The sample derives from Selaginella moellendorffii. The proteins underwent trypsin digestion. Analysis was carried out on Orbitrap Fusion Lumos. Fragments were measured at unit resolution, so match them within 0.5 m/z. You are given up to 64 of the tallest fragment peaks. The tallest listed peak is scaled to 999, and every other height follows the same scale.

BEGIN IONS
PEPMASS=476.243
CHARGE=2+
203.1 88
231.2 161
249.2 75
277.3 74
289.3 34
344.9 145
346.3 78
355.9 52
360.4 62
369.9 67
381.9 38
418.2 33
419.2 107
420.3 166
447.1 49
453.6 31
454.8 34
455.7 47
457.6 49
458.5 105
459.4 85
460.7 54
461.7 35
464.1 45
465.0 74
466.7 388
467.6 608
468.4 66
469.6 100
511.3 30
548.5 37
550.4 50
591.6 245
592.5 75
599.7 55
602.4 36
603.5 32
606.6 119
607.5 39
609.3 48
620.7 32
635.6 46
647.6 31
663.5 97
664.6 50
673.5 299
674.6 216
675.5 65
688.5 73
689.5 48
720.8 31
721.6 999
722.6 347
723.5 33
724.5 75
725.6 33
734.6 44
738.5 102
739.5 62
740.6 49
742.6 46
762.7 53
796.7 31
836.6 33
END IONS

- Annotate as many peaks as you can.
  {"289.3": "y3", "360.4": "y4", "459.4": "y5", "606.6": "y6", "721.6": "y7", "231.2": "b2", "346.3": "b3", "663.5": "b6", "734.6": "b7", "467.6": "prec-H2O++", "607.5": "y6 isotope", "664.6": "b6 isotope", "722.6": "y7 isotope"}

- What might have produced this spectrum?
  TEDFVAAAK
Match probability: 0.99
Alternative assignments: nothing close